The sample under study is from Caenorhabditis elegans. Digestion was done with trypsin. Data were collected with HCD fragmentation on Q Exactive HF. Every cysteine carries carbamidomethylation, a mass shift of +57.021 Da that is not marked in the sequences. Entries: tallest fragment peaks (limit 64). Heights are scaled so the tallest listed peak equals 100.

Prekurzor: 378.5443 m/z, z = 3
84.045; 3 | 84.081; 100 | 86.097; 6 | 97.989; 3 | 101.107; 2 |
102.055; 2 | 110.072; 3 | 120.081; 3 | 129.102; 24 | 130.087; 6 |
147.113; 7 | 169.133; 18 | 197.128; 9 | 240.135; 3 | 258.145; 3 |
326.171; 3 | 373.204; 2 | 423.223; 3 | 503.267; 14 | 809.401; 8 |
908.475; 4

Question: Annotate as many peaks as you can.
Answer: 147.113 [y1], 423.223 [y3], 809.401 [y6], 908.475 [y7], 503.267 [y8++], 129.102 [y1-H2O], 130.087 [y1-NH3], 258.145 [y2-H2O], 101.107 [a1], 326.171 [internal PVE], 84.045 [imm(E-H2O)], 84.081 [imm(K-NH3)], 102.055 [imm(E)], 120.081 [imm(F)]

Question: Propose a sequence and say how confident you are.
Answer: KPVEEKFEK
Match probability: 99%

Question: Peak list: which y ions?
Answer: y1, y3, y6, y7 and y8.

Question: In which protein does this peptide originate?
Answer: Probable methylcrotonoyl-CoA carboxylase beta chain, mitochondrial (mccc-2, P34385), residues 552 to 560.